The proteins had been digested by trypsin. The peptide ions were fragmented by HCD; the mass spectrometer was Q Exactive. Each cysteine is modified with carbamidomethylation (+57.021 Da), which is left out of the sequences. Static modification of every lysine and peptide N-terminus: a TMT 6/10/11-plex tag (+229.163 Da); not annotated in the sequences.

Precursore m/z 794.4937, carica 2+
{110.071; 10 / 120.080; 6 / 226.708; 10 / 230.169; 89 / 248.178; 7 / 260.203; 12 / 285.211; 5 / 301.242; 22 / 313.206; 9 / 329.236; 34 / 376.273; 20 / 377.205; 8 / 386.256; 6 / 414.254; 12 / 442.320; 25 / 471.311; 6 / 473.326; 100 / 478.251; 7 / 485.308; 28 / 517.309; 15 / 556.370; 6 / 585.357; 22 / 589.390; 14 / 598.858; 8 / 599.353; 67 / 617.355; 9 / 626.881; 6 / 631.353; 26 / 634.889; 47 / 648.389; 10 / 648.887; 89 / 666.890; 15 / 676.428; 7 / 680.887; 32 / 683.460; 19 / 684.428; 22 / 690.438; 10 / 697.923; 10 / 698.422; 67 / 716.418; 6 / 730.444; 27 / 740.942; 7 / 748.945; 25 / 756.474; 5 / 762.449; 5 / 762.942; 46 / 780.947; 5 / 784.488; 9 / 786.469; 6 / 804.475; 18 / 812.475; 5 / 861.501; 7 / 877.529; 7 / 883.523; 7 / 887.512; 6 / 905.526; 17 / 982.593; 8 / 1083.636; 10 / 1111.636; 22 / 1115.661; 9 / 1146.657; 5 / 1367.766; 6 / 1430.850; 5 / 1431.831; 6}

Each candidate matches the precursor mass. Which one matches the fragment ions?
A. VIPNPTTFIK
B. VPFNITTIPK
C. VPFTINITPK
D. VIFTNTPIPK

D
Tally of matched b and y ions: 4 for A, 4 for B, 4 for C and 11 for D.

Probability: 0.99
Fragment assignments:
376.273	y1
473.326	y2
683.460	y4
1146.657	y8
329.236	b1
442.320	b2
589.390	b3
690.438	b4
804.475	b5
905.526	b6
1115.661	b8
786.469	b5-H2O
887.512	b6-H2O
301.242	a1
877.529	a6
120.080	Imm-F
230.169	cleaved tag